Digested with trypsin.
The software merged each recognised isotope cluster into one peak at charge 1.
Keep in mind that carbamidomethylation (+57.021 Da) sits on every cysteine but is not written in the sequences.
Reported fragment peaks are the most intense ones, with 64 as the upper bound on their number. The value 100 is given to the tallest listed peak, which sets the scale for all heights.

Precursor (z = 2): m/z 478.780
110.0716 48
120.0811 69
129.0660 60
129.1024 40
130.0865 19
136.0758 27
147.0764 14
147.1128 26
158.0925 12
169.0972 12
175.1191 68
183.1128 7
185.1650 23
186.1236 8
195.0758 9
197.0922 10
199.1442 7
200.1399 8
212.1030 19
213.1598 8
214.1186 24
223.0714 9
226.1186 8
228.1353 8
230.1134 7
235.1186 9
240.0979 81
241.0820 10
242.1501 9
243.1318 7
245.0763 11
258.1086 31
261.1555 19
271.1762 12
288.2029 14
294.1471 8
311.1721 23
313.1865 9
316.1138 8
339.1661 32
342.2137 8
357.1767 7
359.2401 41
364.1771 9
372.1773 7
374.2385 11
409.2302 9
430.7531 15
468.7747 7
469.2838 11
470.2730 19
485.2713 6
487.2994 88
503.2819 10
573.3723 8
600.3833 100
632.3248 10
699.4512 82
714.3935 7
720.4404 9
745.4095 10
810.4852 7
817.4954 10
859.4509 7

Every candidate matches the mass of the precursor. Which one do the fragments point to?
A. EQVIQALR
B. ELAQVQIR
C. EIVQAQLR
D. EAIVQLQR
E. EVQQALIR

EQVIQALR, choice A.

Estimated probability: 99%
Annotated peaks:
| m/z | ion |
|---|---|
| 175.12 | y1 |
| 288.20 | y2 |
| 359.24 | y3 |
| 487.30 | y4 |
| 600.38 | y5 |
| 699.45 | y6 |
| 258.11 | b2 |
| 357.18 | b3 |
| 158.09 | y1-NH3 |
| 271.18 | y2-NH3 |
| 342.21 | y3-NH3 |
| 810.49 | y7-NH3 |
| 240.10 | b2-H2O |
| 241.08 | b2-NH3 |
| 339.17 | b3-H2O |
| 230.11 | a2 |
| 185.17 | internal-VI-CO |
| 200.14 | internal-QV-CO |
| 213.16 | internal-VI |
| 228.14 | internal-QV |
| 242.15 | internal-IQ |
| 313.19 | internal-IQA |